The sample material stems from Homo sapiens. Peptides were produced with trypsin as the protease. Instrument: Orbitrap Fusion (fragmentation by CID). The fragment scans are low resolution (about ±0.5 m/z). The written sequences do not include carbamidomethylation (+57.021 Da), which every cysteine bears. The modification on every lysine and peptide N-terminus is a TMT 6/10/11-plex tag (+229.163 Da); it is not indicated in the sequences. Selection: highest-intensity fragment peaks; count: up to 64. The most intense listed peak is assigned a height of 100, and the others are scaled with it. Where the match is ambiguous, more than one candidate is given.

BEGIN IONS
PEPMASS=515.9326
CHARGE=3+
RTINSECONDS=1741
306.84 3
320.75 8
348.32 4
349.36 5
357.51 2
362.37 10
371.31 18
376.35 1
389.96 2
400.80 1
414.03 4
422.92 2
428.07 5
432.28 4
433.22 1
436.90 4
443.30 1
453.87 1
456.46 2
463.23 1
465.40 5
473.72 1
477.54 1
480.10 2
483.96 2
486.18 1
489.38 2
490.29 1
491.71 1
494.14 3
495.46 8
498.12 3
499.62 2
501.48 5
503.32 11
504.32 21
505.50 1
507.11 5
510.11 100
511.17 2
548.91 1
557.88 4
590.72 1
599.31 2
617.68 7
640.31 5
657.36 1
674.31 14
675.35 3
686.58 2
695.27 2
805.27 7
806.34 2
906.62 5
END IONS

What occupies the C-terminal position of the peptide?
R, arginine.

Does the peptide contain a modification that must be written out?
No, there is none to report.

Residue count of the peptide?
It contains 13 residues.

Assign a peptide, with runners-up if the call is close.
{"MAAHTMGNATVGR": "99%"}

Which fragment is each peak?
320.75 b4++, 362.37 b5-H2O++, 371.31 b5++, 436.90 b6++, 465.40 b7++, 503.32 y5 or b3, 510.11 parent-H2O+++, 640.31 b4, 674.31 y7, 675.35 y7 isotope, 906.62 y9